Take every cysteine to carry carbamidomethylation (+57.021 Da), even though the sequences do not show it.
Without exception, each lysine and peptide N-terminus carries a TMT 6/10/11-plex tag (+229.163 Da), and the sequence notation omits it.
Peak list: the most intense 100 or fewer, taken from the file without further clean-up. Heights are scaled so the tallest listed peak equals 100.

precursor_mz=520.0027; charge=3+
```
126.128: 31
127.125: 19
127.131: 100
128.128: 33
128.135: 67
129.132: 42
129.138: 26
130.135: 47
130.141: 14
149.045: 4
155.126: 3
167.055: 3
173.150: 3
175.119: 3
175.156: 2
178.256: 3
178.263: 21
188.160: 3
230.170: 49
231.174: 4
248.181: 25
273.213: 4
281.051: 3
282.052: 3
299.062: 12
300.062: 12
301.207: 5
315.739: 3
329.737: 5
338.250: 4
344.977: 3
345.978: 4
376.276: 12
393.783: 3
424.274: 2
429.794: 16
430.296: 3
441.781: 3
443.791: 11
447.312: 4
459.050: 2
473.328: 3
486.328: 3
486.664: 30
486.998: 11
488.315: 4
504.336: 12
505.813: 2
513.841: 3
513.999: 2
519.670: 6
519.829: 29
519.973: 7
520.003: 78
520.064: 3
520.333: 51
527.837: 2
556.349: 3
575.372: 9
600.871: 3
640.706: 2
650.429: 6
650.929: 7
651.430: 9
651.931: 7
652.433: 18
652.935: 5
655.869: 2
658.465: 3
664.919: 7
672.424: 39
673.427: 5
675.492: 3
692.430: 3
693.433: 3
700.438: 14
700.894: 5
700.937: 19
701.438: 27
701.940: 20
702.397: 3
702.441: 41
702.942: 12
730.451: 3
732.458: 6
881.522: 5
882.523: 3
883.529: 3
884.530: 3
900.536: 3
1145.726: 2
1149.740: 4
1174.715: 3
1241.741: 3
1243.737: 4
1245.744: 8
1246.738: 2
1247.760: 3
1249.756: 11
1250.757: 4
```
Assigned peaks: 126.128: reporter, 127.125: reporter, 127.131: reporter, 128.128: reporter, 128.135: reporter, 129.132: reporter, 129.138: reporter, 130.135: reporter, 130.141: reporter, 230.170: intact tag, 231.174: intact tag 13C, 273.213: a1, 301.207: b1, 329.737: b2++, 376.276: y1, 443.791: b4++, 473.328: y2, 513.999: precursor-H2O+++, 520.003: precursor+++, 520.333: precursor+++ 13C, 658.465: b2, 672.424: y4, 673.427: y4 13C, 900.536: y6
Match: AKLDQAPK, very likely, 90%
Modifications: only the fixed ones; Formula: C62[13C]12H127N14[15N]3O18; Bond coverage: 5 of 7; Organism: Cricetulus griseus; Observed mass: 1556.986 Da

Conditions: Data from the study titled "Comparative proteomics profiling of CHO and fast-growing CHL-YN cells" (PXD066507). Sample organism: Cricetulus griseus. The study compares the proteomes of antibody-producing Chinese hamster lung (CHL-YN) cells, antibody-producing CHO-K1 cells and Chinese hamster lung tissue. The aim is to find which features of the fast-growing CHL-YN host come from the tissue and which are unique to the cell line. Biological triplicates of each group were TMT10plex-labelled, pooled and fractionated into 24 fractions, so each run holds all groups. Sample conditions: tmt channels: CHO-K1-IgG cells, CHL-YN-IgG cells, lung tissue (triplicates); fraction: 12. Digestion enzyme: trypsin. MS2 spectra: HCD, acquired on Orbitrap Fusion Lumos.